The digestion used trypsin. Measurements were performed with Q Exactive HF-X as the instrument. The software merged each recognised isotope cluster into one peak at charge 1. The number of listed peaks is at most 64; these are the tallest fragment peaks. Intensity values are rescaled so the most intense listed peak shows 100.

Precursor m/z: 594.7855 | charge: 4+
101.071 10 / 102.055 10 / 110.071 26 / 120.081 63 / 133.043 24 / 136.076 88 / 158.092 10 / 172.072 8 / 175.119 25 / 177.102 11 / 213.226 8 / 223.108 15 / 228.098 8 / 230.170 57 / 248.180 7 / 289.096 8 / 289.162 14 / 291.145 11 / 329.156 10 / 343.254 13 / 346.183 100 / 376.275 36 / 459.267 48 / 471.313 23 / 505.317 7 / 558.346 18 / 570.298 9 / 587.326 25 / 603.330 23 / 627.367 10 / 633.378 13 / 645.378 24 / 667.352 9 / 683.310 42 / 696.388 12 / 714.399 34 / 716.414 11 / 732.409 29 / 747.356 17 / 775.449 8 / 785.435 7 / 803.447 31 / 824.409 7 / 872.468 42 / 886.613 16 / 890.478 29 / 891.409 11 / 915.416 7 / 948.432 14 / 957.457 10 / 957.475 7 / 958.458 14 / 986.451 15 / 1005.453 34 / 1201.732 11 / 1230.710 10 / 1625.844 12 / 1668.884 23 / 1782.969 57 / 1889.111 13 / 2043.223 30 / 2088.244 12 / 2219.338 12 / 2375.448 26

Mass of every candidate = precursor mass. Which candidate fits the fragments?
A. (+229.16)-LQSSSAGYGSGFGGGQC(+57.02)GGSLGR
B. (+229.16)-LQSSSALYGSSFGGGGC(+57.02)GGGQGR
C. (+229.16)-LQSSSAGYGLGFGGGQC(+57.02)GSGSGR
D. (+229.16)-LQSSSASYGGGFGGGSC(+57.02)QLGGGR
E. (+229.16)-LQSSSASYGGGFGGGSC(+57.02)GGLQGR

(+229.16)-LQSSSASYGGGFGGGSC(+57.02)QLGGGR, candidate D. Match counts for b and y ions: 10 for A, 7 for B, 7 for C, 16 for D and 13 for E.

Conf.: very high
Peak assignments: 346.183 y4 | 136.076 Y immonium | 120.081 F immonium | 230.170 intact tag | 459.267 y5 | 872.468 b7-H2O | 714.399 b5-H2O | 1005.453 y11 | 803.447 b6 | 890.478 b7 | 732.409 b5 | 175.119 y1 | 587.326 y6 | 133.043 C(cam) immonium | 645.378 b4 | 471.313 b2 | 558.346 b3 | 747.356 y7 | 948.432 y10 | 289.162 y3 | 343.254 b1 | 891.409 y9 | 101.071 Q immonium | 627.367 b4-H2O | 329.156 y4-NH3 | 158.092 y1-NH3 | 570.298 y6-NH3 | 289.096 int. C(+57.02)Q | 775.449 a6 | 172.072 int. GGG | 785.435 b6-H2O